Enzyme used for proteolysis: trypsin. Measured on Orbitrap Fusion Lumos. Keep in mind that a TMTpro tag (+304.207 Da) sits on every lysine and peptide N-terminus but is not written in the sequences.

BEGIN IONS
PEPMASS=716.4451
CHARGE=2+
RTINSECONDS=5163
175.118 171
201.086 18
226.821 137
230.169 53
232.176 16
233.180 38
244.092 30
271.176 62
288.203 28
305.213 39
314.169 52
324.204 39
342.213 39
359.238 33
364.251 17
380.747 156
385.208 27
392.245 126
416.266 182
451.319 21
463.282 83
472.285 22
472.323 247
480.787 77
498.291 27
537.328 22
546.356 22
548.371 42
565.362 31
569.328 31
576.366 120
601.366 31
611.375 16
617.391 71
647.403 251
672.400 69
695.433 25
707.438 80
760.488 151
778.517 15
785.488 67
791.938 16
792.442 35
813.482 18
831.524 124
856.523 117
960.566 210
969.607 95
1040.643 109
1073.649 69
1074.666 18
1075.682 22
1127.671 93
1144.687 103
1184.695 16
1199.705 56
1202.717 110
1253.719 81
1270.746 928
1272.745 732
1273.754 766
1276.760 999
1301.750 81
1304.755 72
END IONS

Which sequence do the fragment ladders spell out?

The precursor ion (m/z 716.4451, charge 2+) has a neutral mass of 1430.876 Da.

y ladder, starting at 19.018 for water plus a proton, read from the C-terminus:
y1 175.118: +156.100 = R
y2 288.203: +113.085 = L/I
y3 359.238: +71.035 = A
y4 472.323: +113.085 = L/I
y5 601.366: +129.043 = E
y6 672.400: +71.034 = A
y7 785.488: +113.088 = L/I
y8 856.523: +71.035 = A
y9 969.607: +113.084 = L/I
y10 1040.643: +71.036 = A
Step from the last y ion to MH+: 391.24 = S with the terminal +304.21

The b ladder begins at 1.007 (a proton) and is read from the N-terminus:
b1 392.245: +391.238 = S with the terminal +304.21
b2 463.282: +71.037 = A
b3 576.366: +113.084 = L/I
b4 647.403: +71.037 = A
b5 760.488: +113.085 = L/I
b6 831.524: +71.036 = A
b7 960.566: +129.042 = E
b8 1073.649: +113.083 = L/I
b9 1144.687: +71.038 = A
From the last b ion to the whole peptide (MH+ - H2O): 269.19 = a gap that may be L/I + R (this step gives no order)

Result: SALALAELAIR, 1430.878 Da (calculated). Note that the steps do not separate L from I.

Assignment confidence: 0.99
Interpreted peaks:
* 175.118 = y1+
* 271.176 = y2-NH3+
* 288.203 = y2+
* 305.213 = cleaved tag
* 314.169 = int(LAE)
* 342.213 = y3-NH3+
* 359.238 = y3+
* 364.251 = a1+
* 385.208 = int(ALAE)
* 392.245 = b1+
* 463.282 = b2+
* 472.323 = y4+
* 548.371 = a3+
* 576.366 = b3+
* 601.366 = y5+
* 647.403 = b4+
* 672.400 = y6+
* 707.438 = precursor-H2O++
* 760.488 = b5+
* 785.488 = y7+
* 831.524 = b6+
* 856.523 = y8+
* 960.566 = b7+
* 969.607 = y9+
* 1040.643 = y10+
* 1073.649 = b8+
* 1144.687 = b9+